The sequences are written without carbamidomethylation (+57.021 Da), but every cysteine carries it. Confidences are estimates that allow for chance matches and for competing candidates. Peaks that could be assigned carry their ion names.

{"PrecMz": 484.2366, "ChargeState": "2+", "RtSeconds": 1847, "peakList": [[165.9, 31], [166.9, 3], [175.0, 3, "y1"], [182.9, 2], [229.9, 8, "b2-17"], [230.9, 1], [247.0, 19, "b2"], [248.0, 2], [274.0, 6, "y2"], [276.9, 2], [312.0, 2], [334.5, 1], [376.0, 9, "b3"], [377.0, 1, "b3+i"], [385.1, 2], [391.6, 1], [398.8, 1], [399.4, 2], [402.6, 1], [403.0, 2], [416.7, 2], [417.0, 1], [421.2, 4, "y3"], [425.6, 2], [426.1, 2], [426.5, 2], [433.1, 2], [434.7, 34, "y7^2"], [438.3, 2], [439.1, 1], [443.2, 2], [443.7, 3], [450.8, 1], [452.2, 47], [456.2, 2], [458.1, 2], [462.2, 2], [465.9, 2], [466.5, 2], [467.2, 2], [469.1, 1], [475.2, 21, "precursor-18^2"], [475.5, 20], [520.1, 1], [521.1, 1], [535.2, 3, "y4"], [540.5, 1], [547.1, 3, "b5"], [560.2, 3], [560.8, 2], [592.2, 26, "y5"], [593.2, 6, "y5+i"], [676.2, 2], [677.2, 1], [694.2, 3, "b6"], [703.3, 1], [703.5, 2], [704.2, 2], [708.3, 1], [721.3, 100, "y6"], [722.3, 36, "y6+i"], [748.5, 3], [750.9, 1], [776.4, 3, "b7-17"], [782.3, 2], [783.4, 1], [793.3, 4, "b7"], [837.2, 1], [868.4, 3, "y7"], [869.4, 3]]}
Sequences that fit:
1. VM(+15.99)EGNFVR, very high
Mods: oxidation on M2
Calculated mass: 966.4593 Da
Precursor mass error: -0.7 ppm
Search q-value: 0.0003
Order taken from the database: none

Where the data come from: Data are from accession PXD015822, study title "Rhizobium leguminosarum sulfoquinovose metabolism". Source organism: Rhizobium cf. leguminosarum. The sample: material: whole cell lysate; treatment: sulfoquinovose. Proteins were subjected to digestion with trypsin. The mass spectrometer used was LTQ Orbitrap Elite, with CID as the fragmentation method. Fragment m/z values are accurate only to about 0.5.